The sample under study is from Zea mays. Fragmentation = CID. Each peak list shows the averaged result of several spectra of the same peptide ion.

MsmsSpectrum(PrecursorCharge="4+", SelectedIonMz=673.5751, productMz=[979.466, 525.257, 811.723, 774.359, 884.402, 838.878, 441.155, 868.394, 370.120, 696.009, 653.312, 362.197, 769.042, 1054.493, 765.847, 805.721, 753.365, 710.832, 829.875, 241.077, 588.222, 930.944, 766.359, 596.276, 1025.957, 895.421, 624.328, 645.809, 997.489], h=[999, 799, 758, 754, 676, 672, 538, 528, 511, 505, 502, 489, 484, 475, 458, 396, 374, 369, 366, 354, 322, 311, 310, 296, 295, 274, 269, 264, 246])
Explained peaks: [(362.197, "y4"), (525.257, "y5"), (624.328, "y6"), (753.365, "y7"), (868.394, "y8"), (1054.493, "y10"), (596.276, "y11^2"), (645.809, "y12^2"), (774.359, "y14^2"), (838.878, "y15^2"), (895.421, "y16^2"), (930.944, "y17^2"), (979.466, "y18^2"), (653.312, "y18^3"), (696.009, "y19^3"), (811.723, "y22^3"), (765.847, "y14-17^2"), (829.875, "y15-18^2"), (241.077, "b2-18"), (370.120, "b3-18"), (441.155, "b4-18"), (588.222, "b5-18"), (884.402, "b8-18"), (997.489, "b9-18"), (1025.957, "b18-17^2"), (766.359, "y14-17^2 13C")]
Assignment: EEEAFKPALEQEVHSVDEVYAGSK
Reliability: 99%
PTMs: none
Share of listed intensity explained: 91%